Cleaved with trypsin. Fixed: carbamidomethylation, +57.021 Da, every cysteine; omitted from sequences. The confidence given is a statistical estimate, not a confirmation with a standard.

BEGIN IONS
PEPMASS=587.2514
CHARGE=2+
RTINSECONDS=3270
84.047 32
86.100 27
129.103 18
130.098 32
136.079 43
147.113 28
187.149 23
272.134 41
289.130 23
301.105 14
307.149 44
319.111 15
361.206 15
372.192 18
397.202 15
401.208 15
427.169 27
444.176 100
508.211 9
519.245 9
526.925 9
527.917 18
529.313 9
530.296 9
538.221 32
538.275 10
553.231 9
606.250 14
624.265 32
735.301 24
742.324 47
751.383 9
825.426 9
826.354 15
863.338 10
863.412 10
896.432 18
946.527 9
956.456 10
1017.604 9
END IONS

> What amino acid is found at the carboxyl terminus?
Lysine, symbol K.

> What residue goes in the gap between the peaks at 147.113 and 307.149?
Observed difference: 160.036. Matching residue: cysteine (C) with carbamidomethylation. Residue mass: 160.031.

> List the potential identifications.
1. GCTLGFSGSCK | 99%

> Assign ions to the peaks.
{"147.113": "y1", "307.149": "y2", "538.221": "y5", "742.324": "y7", "956.456": "y9", "319.111": "b3", "129.103": "y1-18"}